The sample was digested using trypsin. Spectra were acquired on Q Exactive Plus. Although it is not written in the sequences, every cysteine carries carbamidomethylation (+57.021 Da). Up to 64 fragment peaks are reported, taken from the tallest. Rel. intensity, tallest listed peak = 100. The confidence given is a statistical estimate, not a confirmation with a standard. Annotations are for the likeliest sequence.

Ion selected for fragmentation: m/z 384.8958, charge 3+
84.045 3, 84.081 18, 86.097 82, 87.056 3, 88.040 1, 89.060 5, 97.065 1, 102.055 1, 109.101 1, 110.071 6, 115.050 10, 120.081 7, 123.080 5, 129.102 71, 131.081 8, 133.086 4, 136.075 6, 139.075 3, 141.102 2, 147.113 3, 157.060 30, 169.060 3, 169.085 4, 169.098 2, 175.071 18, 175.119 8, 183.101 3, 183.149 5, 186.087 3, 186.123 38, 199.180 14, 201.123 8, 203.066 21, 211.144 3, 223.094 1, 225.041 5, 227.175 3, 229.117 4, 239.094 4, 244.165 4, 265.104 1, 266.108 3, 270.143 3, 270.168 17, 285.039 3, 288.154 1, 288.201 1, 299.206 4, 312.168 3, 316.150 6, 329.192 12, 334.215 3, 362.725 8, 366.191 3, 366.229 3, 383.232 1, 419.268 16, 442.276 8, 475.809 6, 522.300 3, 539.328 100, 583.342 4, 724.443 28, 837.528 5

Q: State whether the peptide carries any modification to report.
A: None.

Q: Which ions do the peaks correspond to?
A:
84.081: Imm-K-NH3
86.097: Imm-L/I
88.040: Imm-D
175.071: a2
175.119: y1
183.149: internal PL-CO
186.123: internal GK
199.180: internal LL-CO
201.123: internal DL-CO
203.066: b2
211.144: internal PL
227.175: internal LL
229.117: internal DL
270.168: y5 2+
288.154: a3
299.206: internal LGK
312.168: y3-NH3
316.150: b3
329.192: y3
334.215: y6 2+
362.725: y7 2+
419.268: y8 2+
442.276: y4
475.809: y9 2+
522.300: y5-NH3
539.328: y5
724.443: y7
837.528: y8

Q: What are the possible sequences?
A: SDLLGKPLGPR (confident)

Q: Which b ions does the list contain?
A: b2 and b3.

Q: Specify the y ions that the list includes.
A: y1, y3, y4, y5, y6, y7, y8 and y9.